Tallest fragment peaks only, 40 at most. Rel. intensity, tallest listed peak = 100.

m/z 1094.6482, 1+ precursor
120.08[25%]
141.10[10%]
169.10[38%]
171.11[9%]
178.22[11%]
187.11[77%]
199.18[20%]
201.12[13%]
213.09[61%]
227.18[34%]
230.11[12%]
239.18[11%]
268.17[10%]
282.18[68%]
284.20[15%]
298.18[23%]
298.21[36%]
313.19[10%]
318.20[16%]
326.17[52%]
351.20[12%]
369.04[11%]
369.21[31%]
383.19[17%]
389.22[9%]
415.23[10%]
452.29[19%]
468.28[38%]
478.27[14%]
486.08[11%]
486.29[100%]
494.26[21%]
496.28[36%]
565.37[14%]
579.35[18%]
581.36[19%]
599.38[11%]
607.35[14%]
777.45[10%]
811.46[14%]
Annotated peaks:
318.20	y(3)
486.29	y(5)
599.38	y(6)
811.46	y(8)
171.11	b(2)
284.20	b(3)
496.28	b(5)
777.45	b(8)
187.11	y(2)-H2O
468.28	y(5)-H2O
581.36	y(6)-H2O
478.27	b(5)-H2O
282.18	IPA internal
326.17	IPD internal
369.21	PALS internal
494.26	PDIPA internal
607.35	PDIPAL internal
Putative peptide: GLIPDIPALSV
Chance of being right: 99%
PTMs: none
Chemical formula: C51H87N11O15
Mass error: +2.4 ppm
Explained intensity: 56%
Bonds covered: 5 of 10
Species: Homo sapiens
Residues whose order the peaks leave open: G1-L2, P4-D5, P7-A8, L9-V11

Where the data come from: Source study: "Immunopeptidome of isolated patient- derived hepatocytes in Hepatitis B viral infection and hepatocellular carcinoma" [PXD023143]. Species: Homo sapiens. Sample preparation did not include digestion with a protease. Which instrument and fragmentation? Orbitrap Fusion Lumos and HCD.